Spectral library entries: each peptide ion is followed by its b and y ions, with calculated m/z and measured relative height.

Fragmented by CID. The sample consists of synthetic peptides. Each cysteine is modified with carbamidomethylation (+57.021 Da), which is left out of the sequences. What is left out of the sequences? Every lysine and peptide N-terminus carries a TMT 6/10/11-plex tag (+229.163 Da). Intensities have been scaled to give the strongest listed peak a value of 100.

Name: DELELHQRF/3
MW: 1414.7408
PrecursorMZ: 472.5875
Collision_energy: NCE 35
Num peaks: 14
166.086 2 y_1
294.156 75 y_4^2
322.187 9 y_2
345.197 23 b_1
350.698 70 y_5^2
450.246 83 y_3
483.758 11 b_6^2
536.283 8 y_8^2
547.788 8 b_7^2
587.305 100 y_4
625.838 2 b_8^2
700.389 23 y_5
716.366 100 b_4
829.432 43 y_6

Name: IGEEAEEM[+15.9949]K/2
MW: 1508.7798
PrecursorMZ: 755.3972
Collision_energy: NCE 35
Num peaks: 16
343.254 42 b_1
376.276 30 y_1
400.276 15 b_2
523.311 26 y_2
529.318 75 b_3
652.354 31 y_3
658.361 100 b_4
729.398 31 b_5
781.396 13 y_4
852.433 39 y_5
858.441 79 b_6
981.476 31 y_6
987.483 90 b_7
1110.519 6 y_7
1134.519 12 b_8
1167.540 46 y_8

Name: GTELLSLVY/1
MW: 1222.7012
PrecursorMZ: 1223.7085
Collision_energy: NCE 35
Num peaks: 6
517.282 10 b_3
630.366 15 b_4
743.450 25 b_5
830.482 30 b_6
943.566 48 b_7
1042.635 100 b_8